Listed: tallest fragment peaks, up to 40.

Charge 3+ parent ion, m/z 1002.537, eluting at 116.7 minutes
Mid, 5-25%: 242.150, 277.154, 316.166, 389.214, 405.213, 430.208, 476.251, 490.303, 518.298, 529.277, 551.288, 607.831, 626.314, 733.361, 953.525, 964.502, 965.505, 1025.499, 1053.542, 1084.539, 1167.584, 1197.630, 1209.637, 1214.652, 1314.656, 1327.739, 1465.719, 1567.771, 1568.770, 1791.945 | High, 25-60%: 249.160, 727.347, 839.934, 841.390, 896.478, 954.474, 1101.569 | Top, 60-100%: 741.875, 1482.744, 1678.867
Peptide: YIAGLAGNNQVILPVPAFNVINGGSHAGNK (very likely, 90%)
Mods: none
Molecular formula: C135H213N39O39
Bonds covered: 14 of 29
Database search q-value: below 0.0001
Observed mass: 3004.589 Da
Residues whose order the peaks leave open: Y1-I2, A3-G4, A6-V11, P14-V15, P16-A17, G23-H26, A27-K30
Peaks accounted for:
242.150 internal-IAG
249.160 a2
277.154 b2
316.166 internal-PAF
389.214 y4
405.213 b4
430.208 internal-PAFN
490.303 a5
518.298 b5
529.277 internal-PAFNV
727.347 y8
733.361 y15-NH3^2+
741.875 y15^2+
839.934 y17^2+
841.390 y9
896.478 y18^2+
954.474 y10
1053.542 y11
1084.539 b11-NH3
1101.569 b11
1167.584 y12
1197.630 b12-NH3
1214.652 b12
1314.656 y13
1327.739 b13
1465.719 y15-NH3
1482.744 y15
1678.867 y17
1791.945 y18

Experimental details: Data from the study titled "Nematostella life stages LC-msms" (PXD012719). The sample analysed here came from Nematostella vectensis. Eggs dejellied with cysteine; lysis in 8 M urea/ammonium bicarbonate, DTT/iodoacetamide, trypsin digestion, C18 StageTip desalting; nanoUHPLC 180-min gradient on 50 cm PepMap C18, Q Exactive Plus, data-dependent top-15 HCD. Cleavage enzyme: trypsin. Fragmented by HCD.